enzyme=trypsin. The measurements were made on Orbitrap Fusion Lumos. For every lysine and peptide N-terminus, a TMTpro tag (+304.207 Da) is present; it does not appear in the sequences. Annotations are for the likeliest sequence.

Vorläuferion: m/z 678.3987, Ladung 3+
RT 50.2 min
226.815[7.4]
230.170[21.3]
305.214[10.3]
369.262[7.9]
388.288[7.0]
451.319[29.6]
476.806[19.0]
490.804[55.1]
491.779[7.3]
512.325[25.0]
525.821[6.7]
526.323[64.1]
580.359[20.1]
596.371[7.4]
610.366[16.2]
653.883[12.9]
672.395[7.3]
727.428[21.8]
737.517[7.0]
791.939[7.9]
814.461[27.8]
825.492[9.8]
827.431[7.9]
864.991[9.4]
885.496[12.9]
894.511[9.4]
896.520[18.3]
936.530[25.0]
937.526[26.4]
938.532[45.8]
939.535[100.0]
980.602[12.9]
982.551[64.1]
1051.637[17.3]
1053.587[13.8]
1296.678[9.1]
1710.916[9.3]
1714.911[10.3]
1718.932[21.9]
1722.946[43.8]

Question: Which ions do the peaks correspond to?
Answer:
  451.319 y1
  580.359 y2
  727.428 y3
  814.461 y4
  885.496 y5
  982.551 y6
  491.779 y6(2+)
  1053.587 y7
  1296.678 y9
  737.517 b1
  369.262 b1(2+)
  980.602 b3
  490.804 b3(2+)
  1051.637 b4
  526.323 b4(2+)
  610.366 b6(2+)
  653.883 b7(2+)
  791.939 b9(2+)
  672.395 precursor-H2O(3+)
  305.214 whole tag

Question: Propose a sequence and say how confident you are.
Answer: KNEAPASFEK, probability 99%